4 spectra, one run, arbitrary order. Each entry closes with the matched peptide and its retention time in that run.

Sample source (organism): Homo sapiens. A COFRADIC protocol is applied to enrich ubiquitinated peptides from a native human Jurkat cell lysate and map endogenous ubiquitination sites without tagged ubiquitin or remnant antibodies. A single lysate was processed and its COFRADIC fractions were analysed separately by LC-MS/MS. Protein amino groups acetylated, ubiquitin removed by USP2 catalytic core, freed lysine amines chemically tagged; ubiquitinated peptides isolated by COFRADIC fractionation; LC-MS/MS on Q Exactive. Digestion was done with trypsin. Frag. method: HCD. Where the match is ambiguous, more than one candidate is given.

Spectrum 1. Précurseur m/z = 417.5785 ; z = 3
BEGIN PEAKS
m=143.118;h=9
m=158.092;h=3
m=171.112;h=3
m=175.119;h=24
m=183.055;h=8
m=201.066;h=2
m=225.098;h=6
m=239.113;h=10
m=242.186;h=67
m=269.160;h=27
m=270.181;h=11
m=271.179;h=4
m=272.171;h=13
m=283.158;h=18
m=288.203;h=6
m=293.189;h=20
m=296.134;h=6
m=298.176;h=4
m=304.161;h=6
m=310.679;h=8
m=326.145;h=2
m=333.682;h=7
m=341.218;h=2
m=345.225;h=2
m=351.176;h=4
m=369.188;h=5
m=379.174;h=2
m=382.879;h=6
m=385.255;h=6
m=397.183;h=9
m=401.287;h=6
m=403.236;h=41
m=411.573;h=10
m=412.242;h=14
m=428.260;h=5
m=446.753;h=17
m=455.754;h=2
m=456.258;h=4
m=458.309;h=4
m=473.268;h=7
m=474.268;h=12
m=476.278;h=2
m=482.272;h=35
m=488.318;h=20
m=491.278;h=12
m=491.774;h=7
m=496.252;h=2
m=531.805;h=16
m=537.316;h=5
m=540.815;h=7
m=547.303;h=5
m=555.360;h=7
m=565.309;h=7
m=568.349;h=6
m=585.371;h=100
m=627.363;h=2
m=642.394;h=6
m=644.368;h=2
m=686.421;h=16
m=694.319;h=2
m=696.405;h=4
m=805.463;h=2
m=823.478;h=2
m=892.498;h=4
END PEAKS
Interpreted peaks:
a1+	143.12
y1-NH3+	158.09
b1+	171.11
y1+	175.12
internal-SH	225.10
internal-HT	239.11
a2+	242.19
b2+	270.18
y2-NH3+	271.18
b5++	283.16
y2+	288.20
y5++	293.19
internal-ASH	296.13
internal-PSL	298.18
internal-SHT	326.15
b6++	333.68
b3+	341.22
internal-ASHT	397.18
y3+	401.29
y7-H2O++	403.24
prec-H2O+++	411.57
y7++	412.24
y8-H2O++	446.75
y8++	455.75
y4+	488.32
y9++	491.28
y10-H2O++	531.81
a5+	537.32
y10++	540.82
b5-H2O+	547.30
b5+	565.31
y5-NH3+	568.35
y5+	585.37
y6+	686.42
y7-H2O+	805.46
y7+	823.48
y8-H2O+	892.50
Leading candidate: [+42.0106]-KVASHTPSLLR (almost certain, 99%)
Elution time: 19.5 minutes

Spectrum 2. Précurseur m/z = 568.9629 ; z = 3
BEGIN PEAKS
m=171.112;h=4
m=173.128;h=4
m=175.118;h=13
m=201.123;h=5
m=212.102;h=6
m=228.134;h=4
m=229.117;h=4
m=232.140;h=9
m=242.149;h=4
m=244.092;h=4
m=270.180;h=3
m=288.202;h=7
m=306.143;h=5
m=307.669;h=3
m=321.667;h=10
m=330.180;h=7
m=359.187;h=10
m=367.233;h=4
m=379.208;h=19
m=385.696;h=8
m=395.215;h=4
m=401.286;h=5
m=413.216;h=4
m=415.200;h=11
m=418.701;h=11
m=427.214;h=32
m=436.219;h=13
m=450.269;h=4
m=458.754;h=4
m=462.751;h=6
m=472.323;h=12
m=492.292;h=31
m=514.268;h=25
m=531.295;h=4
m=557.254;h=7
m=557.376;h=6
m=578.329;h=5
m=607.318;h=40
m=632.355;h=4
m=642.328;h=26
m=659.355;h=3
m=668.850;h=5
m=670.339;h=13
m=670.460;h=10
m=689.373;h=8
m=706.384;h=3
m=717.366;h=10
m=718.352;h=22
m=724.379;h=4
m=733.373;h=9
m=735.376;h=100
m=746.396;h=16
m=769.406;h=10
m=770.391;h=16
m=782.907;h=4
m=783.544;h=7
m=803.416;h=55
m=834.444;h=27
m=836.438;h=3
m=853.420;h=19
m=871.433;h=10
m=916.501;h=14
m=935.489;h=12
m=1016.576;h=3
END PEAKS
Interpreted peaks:
internal-TV-CO	173.13
y1+	175.12
internal-TV	201.12
internal-VQ	228.13
internal-DL	229.12
y2+	232.14
internal-QD	244.09
b5++	321.67
y6-H2O++	359.19
y3+	379.21
b6++	385.70
b3+	415.20
b7-H2O++	427.21
b7++	436.22
b4-CH4SO+	450.27
y4+	492.29
b4+	514.27
b5-CH4SO+	578.33
y5+	607.32
b5+	642.33
b6-CH4SO+	706.38
y6-H2O+	717.37
y6-NH3+	718.35
y6+	735.38
b6+	770.39
y7+	834.44
b7-H2O+	853.42
b7+	871.43
y8+	935.49
Leading candidate: [+42.0106]-M[+15.9949]PKVQQTVQDLFGR (almost certain, 99%)
Elution time: 26.5 minutes

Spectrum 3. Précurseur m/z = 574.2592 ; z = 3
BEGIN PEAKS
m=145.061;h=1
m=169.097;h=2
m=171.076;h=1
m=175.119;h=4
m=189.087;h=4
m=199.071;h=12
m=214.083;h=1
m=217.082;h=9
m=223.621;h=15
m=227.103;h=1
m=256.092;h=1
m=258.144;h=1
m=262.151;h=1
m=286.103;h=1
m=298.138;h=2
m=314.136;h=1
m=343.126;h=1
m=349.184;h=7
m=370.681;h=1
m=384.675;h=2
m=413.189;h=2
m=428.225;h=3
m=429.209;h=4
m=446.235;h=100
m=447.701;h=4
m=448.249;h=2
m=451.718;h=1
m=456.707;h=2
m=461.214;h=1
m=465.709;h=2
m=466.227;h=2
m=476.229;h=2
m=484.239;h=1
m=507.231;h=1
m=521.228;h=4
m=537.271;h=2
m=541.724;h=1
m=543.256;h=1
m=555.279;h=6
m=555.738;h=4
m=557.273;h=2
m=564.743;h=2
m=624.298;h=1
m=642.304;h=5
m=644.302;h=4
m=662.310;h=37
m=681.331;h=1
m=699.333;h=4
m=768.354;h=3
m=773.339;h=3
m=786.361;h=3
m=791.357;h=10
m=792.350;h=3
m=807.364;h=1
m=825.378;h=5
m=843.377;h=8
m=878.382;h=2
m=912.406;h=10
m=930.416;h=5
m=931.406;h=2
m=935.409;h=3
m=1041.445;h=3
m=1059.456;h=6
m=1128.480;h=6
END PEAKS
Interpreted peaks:
internal-SG	145.06
y1+	175.12
internal-ES-CO	189.09
internal-ES-H2O	199.07
internal-ES	217.08
y4++	223.62
internal-PE	227.10
y2+	262.15
internal-PES	314.14
y3+	349.18
b8-H2O++	384.68
b9-H2O++	413.19
y4-H2O+	428.23
y4-NH3+	429.21
y4+	446.24
b10-H2O++	456.71
y14+++	461.21
b10++	465.71
b11-H2O++	521.23
b5-H2O+	537.27
b5+	555.28
y5-H2O+	557.27
b12-H2O++	564.74
b6-H2O+	624.30
b6+	642.30
y6-H2O+	644.30
y6+	662.31
b7-H2O+	681.33
b7+	699.33
b8-H2O+	768.35
y7-H2O+	773.34
b8+	786.36
y7+	791.36
b9-H2O+	825.38
b9+	843.38
y8+	878.38
b10-H2O+	912.41
b10+	930.42
y9+	935.41
b11-H2O+	1041.45
b11+	1059.46
b12-H2O+	1128.48
Leading candidate: [+42.0106]-APESKSGSGSESEPSSR (almost certain, 99%)
Elution time: 15.6 minutes

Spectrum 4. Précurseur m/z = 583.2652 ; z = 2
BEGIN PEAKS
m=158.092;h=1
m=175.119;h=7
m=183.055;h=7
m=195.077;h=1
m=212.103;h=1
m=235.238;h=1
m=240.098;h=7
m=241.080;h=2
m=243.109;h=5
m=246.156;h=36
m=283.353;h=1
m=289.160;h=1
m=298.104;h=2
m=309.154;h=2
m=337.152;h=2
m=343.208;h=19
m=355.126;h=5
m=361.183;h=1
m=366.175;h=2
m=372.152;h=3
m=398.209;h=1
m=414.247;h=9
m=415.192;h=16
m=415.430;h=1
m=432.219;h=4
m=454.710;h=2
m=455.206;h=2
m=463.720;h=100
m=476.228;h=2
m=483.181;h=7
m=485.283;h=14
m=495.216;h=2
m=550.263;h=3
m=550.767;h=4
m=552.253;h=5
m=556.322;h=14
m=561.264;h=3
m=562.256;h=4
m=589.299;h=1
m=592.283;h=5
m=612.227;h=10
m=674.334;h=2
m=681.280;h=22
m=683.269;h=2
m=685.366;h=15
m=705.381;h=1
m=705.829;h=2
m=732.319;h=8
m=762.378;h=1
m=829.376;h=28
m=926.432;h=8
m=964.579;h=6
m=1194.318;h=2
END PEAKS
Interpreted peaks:
y1-NH3+	158.09
y1+	175.12
a2+	212.10
b2+	240.10
y2+	246.16
a3+	309.15
b3+	337.15
y3+	361.18
internal-PPGN	366.18
internal-GNEA	372.15
y8++	415.19
y4+	432.22
y9-H2O++	454.71
y9-NH3++	455.21
y9++	463.72
internal-PPGNE	495.22
y5+	561.26
y7+	732.32
y8+	829.38
y9+	926.43
Leading candidate: [-17.0265]-QQPPGNEADAR (almost certain, 99%)
Elution time: 17.3 minutes